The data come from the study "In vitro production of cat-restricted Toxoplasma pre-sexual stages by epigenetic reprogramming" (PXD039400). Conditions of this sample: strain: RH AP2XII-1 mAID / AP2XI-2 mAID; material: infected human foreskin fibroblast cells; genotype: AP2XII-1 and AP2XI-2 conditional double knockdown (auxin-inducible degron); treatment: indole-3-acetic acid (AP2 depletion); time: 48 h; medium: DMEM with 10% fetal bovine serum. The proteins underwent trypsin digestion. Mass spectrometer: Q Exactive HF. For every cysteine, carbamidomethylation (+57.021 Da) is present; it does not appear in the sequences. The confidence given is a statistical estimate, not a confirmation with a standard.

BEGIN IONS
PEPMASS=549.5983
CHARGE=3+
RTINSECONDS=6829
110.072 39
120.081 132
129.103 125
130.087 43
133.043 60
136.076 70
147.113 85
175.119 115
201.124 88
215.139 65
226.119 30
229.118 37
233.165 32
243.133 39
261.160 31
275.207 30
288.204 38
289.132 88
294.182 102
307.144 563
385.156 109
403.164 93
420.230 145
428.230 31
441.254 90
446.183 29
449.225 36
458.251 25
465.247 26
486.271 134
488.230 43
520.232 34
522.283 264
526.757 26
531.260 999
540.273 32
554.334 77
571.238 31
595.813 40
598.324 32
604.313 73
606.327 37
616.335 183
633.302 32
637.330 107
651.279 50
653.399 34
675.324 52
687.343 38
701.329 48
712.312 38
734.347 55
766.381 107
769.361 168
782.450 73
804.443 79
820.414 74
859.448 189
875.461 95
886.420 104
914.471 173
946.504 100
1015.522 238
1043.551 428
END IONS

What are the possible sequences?
  GSEDDKTCTVLFFK: 0.99

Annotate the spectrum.
y8 at 1015.522, y7 at 914.471, F immonium at 120.081, y1-H2O at 129.103, y2 at 294.182, y3 at 441.254, y1 at 147.113, y4 at 554.334, C(cam) immonium at 133.043, y1-NH3 at 130.087, y11++ at 687.343, y7-NH3++ at 449.225, y5 at 653.399

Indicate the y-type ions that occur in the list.
y1, y2, y3, y4, y5, y7, y8 and y11.

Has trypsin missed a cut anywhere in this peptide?
1; cleavage was missed after K6.

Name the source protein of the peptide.
Protein phosphatase 2C domain-containing protein (BN1205_039880, B6KP57, Toxoplasma gondii), residues 503 to 516.

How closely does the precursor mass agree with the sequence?
m/z calculated: 549.5959. Resulting error: +4.4 ppm.